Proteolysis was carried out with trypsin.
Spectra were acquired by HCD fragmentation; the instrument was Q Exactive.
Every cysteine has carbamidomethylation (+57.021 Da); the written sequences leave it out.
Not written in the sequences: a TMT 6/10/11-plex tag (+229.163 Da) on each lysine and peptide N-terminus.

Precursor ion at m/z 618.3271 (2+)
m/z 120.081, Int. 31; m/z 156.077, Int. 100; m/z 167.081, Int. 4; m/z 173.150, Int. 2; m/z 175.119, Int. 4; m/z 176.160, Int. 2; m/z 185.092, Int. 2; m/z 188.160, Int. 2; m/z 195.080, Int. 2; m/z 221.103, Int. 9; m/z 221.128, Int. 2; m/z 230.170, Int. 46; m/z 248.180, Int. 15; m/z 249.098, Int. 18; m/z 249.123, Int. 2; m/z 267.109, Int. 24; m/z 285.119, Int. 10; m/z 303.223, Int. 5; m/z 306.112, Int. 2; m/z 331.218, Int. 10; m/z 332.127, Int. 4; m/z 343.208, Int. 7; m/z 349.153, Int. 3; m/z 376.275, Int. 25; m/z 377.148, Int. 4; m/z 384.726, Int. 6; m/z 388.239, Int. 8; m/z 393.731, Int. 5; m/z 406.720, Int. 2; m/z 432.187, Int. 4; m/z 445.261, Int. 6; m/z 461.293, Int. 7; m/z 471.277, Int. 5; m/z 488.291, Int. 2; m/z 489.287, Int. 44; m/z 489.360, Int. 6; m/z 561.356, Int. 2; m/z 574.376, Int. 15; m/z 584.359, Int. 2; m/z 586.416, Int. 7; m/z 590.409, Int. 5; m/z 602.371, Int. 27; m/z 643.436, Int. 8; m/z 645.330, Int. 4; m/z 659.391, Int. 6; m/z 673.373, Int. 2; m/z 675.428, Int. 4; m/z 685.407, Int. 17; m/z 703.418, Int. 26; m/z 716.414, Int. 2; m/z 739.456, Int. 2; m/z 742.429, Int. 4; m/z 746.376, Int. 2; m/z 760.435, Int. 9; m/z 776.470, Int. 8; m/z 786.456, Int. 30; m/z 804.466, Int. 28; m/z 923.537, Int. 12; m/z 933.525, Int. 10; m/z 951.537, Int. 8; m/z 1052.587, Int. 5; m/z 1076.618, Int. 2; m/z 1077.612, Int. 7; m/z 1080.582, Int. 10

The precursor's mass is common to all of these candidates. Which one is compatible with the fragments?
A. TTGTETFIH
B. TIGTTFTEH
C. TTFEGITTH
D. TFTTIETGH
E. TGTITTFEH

E
Matched fragment ions of the b and y series: 4 for A, 7 for B, 3 for C, 3 for D and 11 for E.

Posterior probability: 0.99
Identified fragments: {"156.077": "y1", "230.170": "intact tag", "489.287": "b3", "120.081": "imm F", "786.456": "b6-H2O", "804.466": "b6", "602.371": "b4", "703.418": "b5", "267.109": "y2-H2O", "685.407": "b5-H2O", "574.376": "a4", "923.537": "a7", "1080.582": "b8", "285.119": "y2", "933.525": "b7-H2O", "331.218": "b1", "388.239": "b2", "776.470": "a6", "951.537": "b7", "461.293": "a3", "471.277": "b3-H2O", "303.223": "a1", "1052.587": "a8", "432.187": "y3", "675.428": "a5", "221.128": "int TF-CO", "249.123": "int TF", "584.359": "b4-H2O"}